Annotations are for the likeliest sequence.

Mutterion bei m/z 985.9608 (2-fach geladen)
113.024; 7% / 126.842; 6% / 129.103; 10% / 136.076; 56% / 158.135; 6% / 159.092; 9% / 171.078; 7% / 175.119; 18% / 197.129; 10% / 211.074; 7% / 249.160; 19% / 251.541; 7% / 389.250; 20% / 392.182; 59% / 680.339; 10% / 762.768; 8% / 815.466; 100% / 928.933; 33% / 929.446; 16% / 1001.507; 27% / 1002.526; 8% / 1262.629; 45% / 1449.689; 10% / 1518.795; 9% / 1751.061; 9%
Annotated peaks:
- y1, 175.119
- y3, 389.250
- y7, 815.466
- y9, 1001.507
- y12, 1262.629
- b3, 392.182
- a2, 249.160
- imm. Y, 136.076
Call: LYDMGEGGFGEPTIDTIR
Estimated probability: 0.90
Not ruled out: none
Error: -1.1 ppm
Backbone bonds with an ion: 6 of 17
Protein match: Cytoplasmic dynein 2 light intermediate chain 1 (Tb11.01.8570, Q381A5)
Location: 379-396
Measured neutral mass: 1969.907 Da

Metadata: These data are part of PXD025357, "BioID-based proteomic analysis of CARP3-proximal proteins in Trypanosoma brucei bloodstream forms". Organism: Trypanosoma brucei. The sample: material: cells; time: bloodstream form. enzyme=trypsin. Spectra were acquired on Q Exactive. Multiply charged fragments may be listed at their singly charged m/z, since the data were charge-deconvoluted.